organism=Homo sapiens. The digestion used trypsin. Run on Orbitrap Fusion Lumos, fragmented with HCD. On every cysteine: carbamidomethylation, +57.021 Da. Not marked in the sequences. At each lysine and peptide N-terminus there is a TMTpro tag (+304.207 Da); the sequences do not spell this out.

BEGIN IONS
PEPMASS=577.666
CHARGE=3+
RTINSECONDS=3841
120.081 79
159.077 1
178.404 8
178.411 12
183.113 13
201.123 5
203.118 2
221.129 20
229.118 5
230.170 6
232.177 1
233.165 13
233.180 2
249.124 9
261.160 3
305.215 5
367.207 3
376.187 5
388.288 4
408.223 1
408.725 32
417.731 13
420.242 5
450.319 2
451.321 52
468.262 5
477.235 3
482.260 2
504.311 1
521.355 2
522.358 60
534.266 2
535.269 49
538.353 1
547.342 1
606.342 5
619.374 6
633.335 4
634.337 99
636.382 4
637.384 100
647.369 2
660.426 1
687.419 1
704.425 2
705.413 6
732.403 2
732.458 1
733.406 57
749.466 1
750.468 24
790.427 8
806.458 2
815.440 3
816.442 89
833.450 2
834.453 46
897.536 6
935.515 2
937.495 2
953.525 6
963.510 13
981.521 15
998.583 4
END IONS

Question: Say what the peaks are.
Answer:
451.321,y1 +K
522.358,y2 +A
637.384,y3 +D
750.468,y4 +I
897.536,y5 +F
998.583,y6 +T
420.242,b1 +D
535.269,b2 +D
634.337,b3 +V
733.406,b4 +V
834.453,b5 +T
981.521,b6 +F
619.374,y3-H2O
732.458,y4-H2O
647.369,y9-H2O(2+)
816.442,b5-H2O
963.510,b6-H2O
606.342,a3
705.413,a4
806.458,a5
953.525,a6
183.113,VT-H2O internal
201.123,VT internal
221.129,TF-CO internal
229.118,ID internal
233.165,FI-CO internal
249.124,TF internal
261.160,FI internal
376.187,FID internal
477.235,TFID internal
120.081,imm. F
305.215,whole tag

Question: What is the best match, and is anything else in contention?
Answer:
* DDVVTFIDAK: 99%

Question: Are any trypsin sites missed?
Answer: There are none.

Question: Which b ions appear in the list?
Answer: b1, b2, b3, b4, b5 and b6.